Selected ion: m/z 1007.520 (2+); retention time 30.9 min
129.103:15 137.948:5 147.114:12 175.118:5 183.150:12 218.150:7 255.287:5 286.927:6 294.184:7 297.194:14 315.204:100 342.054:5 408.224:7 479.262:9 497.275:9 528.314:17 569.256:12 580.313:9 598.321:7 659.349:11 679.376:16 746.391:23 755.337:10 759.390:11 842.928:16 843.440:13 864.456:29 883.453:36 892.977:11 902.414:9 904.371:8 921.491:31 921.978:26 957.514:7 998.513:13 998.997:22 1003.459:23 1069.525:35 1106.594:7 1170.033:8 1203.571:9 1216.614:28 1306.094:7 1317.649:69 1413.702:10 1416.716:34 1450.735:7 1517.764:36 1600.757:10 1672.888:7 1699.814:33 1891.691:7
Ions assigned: 129.10 = y1-18, 147.11 = y1, 218.15 = y2, 297.19 = y3-18, 315.20 = y3, 479.26 = b6-18, 497.28 = b6, 528.31 = y6, 580.31 = b7-18, 598.32 = b7, 659.35 = y7, 679.38 = b8-18, 746.39 = y8, 759.39 = y14(2+), 864.46 = y16(2+), 883.45 = y9, 892.98 = y17(2+), 921.49 = y18(2+), 998.51 = prec-18(2+), 999.00 = prec-17(2+), 1069.53 = y10, 1216.61 = y11, 1317.65 = y12, 1416.72 = y13, 1517.76 = y14, 1600.76 = b16, 1699.81 = b17
Best match: TAGGPITVTFWHSMGGVPAK
How sure: 0.99
Molecular formula: C92H140N24O25S | Share of listed intensity explained: 73% | From protein: Bacterial extracellular solute-binding protein (DEACI_1310, A0A8S0XVX2) | Protein positions: 34-53 | Precursor neutral mass: 2013.025 Da

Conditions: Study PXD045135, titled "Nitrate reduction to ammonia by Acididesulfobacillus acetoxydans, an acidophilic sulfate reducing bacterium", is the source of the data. The sample material stems from Acididesulfobacillus acetoxydans. Conditions of this sample: strain: DSM 29876; material: cells; medium: anoxic basal medium with glycerol and yeast extract; time: mid-exponential phase; treatment: nitrate as electron acceptor (20 mM nitrate). The protease here was trypsin. Which instrument and fragmentation? Orbitrap Exploris 480 and HCD.